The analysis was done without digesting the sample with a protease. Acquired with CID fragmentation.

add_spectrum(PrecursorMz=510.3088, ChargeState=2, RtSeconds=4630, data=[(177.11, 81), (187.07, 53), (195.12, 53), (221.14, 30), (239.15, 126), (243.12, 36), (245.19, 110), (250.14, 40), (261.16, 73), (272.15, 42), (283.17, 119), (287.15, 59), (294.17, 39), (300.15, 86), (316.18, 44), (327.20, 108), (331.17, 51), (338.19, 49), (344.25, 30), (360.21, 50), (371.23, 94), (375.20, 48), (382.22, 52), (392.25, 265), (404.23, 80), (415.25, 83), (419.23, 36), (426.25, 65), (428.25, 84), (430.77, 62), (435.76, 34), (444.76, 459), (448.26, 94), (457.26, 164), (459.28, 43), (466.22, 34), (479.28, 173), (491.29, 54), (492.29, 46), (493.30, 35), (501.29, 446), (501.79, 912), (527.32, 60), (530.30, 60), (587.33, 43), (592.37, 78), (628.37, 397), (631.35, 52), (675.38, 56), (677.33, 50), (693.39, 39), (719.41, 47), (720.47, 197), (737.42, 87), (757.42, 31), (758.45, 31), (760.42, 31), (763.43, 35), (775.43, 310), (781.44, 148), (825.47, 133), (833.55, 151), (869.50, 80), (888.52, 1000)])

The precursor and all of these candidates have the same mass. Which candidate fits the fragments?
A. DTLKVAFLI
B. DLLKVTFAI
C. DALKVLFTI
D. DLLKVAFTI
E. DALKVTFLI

(E)

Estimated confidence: 99%
Fragment matches: y2 (245.19), y3 (392.25), y4 (493.30), y5 (592.37), y6 (720.47), y7 (833.55), b2 (187.07), b3 (300.15), b4 (428.25), b5 (527.32), b6 (628.37), b7 (775.43), b8 (888.52), b8(2+) (444.76), b7-H2O (757.42), b8-H2O(2+) (435.76), parent-NH3(2+) (501.79), internal-FL (261.16)